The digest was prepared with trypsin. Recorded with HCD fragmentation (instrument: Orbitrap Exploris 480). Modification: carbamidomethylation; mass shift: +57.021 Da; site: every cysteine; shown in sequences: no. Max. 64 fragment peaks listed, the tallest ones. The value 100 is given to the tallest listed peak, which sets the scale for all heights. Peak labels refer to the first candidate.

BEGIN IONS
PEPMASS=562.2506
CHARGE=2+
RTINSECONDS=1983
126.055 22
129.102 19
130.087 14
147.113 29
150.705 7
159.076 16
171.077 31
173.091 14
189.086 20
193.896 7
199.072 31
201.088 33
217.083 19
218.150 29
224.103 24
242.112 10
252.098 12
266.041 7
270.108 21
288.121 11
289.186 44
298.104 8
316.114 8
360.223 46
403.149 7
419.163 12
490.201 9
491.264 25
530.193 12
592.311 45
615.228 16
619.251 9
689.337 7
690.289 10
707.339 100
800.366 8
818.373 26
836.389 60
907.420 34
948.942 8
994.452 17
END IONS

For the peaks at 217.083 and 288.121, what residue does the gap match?
A gap of 71.038 fits alanine (A), residue mass 71.037.

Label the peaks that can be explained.
147.113 y1 +K, 218.150 y2 +A, 289.186 y3 +A, 360.223 y4 +A, 491.264 y5 +M, 592.311 y6 +T, 707.339 y7 +D, 836.389 y8 +E, 907.420 y9 +A, 994.452 y10 +S, 217.083 b2 +ES, 288.121 b3 +A, 129.102 y1-H2O, 130.087 y1-NH3, 689.337 y7-H2O, 818.373 y8-H2O, 199.072 b2-H2O, 270.108 b3-H2O, 615.228 b6-H2O, 189.086 a2, 159.076 SA internal, 173.091 AE-CO internal, 201.088 AE internal, 298.104 AED-H2O internal, 316.114 AED internal, 403.149 SAED internal, 419.163 DTMA internal

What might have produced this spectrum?
ESAEDTMAAAK (almost certain)

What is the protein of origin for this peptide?
LEA10 (RvY_02596-1, A0A1D1UR32, Ramazzottius varieornatus), residues 106 to 116.

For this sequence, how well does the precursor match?
m/z calculated: 562.2504. Resulting error: +0.3 ppm.

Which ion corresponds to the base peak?
Assignment for m/z 707.339: y7, i.e. the last 7 residues (DTMAAAK), charge 1+.